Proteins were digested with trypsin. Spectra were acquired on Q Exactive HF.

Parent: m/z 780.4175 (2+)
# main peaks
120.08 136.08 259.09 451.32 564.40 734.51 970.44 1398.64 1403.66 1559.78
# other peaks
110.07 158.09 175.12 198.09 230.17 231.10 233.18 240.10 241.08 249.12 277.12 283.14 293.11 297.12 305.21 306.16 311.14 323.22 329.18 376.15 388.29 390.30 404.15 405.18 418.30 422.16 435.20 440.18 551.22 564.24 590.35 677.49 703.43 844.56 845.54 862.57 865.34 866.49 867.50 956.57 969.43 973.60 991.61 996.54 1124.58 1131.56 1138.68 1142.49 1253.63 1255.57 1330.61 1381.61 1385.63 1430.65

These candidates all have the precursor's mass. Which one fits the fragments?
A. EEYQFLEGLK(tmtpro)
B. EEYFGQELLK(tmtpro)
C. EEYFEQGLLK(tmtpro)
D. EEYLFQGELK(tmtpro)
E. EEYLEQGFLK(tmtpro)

C
Ion types: b and y; matched: 5 for A, 7 for B, 9 for C, 5 for D and 5 for E.

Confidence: secure
Labelled peaks: imm. F (120.08); imm. Y (136.08); a2+ (231.10); b2-H2O+ (241.08); internal FE-CO (249.12); b2+ (259.09); internal FE (277.12); internal YF-CO (283.14); internal EY (293.11); cleaved tag (305.21); internal YF (311.14); b3-H2O+ (404.15); internal FEQ (405.18); b3+ (422.16); internal EYF (440.18); y1+ (451.32); b4-H2O+ (551.22); y2+ (564.40); y3+ (677.49); y4+ (734.51); y5-NH3+ (845.54); y5+ (862.57); b7-H2O+ (865.34); y6-H2O+ (973.60); y6+ (991.61); y7+ (1138.68)